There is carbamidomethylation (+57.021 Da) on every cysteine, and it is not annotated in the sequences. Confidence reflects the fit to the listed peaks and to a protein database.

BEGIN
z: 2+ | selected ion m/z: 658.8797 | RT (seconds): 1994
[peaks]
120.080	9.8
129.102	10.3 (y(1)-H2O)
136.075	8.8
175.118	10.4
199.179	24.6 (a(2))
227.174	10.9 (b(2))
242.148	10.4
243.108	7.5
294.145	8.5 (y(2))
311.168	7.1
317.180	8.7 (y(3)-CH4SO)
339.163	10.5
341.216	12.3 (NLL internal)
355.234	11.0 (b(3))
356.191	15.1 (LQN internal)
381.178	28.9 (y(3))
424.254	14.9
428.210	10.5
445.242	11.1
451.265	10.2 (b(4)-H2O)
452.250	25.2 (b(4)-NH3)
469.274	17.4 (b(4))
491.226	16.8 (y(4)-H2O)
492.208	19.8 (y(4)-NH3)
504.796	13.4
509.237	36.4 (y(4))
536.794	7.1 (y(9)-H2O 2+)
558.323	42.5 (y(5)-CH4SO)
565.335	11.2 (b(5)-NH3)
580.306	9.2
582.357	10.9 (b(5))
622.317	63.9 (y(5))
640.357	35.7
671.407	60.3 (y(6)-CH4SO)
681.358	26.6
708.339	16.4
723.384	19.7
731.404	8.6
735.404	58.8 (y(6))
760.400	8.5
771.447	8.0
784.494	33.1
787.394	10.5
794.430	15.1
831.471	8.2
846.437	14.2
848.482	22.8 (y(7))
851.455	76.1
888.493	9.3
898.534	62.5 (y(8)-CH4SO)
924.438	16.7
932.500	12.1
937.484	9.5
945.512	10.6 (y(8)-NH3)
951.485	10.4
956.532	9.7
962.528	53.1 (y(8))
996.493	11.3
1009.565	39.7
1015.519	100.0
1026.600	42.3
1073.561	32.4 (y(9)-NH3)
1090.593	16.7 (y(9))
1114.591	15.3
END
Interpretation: LLQNLLIQSM[Oxidation]K
ID confidence: almost certain
Modifications: oxidation on M10; Error: -6.5 ppm; Intensity explained: 51%; Cleavages seen: 8 of 10; Protein: Uncharacterized protein (PPAR00522_LOCUS2687, A0A7S0YAU0); Precursor neutral mass: 1315.745 Da; Residues the ladder does not order: M10-K11

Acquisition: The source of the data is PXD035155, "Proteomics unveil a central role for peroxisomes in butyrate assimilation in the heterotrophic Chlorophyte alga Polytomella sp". The sample comes from Polytomella sp. SAG 198.80. Recorded for this sample: strain: SAG 198.80; material: cells; medium: HAP medium with acetate (1 gC/L); time: exponential growth phase. Protease: trypsin. The mass spectrometer used for acquisition was Q Exactive HF.